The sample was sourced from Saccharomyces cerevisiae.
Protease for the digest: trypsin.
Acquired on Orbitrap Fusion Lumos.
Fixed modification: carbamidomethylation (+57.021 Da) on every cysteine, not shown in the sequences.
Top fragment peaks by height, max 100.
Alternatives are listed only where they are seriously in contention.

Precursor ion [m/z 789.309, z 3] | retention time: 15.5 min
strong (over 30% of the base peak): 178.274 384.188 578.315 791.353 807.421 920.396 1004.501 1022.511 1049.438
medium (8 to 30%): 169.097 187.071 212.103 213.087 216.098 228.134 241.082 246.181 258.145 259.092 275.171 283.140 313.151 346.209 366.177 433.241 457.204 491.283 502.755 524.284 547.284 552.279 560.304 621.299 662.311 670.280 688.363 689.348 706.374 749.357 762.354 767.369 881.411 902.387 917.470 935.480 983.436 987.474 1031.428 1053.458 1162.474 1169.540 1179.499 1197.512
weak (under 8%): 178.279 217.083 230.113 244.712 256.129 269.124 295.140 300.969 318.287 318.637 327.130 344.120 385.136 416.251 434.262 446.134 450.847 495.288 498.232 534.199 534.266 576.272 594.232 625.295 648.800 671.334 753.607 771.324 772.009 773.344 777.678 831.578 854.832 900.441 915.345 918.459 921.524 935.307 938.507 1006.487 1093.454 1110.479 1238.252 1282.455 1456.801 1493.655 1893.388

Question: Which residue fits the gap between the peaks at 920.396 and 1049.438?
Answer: Gap 129.042: glutamate (E), residue mass 129.043.

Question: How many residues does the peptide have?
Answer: A total of 21 residues.

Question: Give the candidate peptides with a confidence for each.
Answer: INNDNNDDTDGEEEEDNSAQK
Confidence in the match: 99%

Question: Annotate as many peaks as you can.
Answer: 275.17 y2; 346.21 y3; 433.24 y4; 547.28 y5; 662.31 y6; 791.35 y7; 920.40 y8; 1049.44 y9; 228.13 b2; 457.20 b4; 915.35 b8; 258.15 y2-NH3; 773.34 y7-H2O; 902.39 y8-H2O; 1031.43 y9-H2O
Probably mixed in: APNTPASGANGDGSM[+15.9949]SQTQSGSTVK [z=3] - 169.10 b2; 246.18 y2; 283.14 b3; 384.19 b4; 434.26 y4; 491.28 y5; 552.28 b6; 578.32 y6; 706.37 y7; 767.37 b9; 807.42 y8; 881.41 b10; 935.48 y9; 1022.51 y10; 1053.46 b12; 1110.48 b13; 1169.54 y11; 1197.51 b14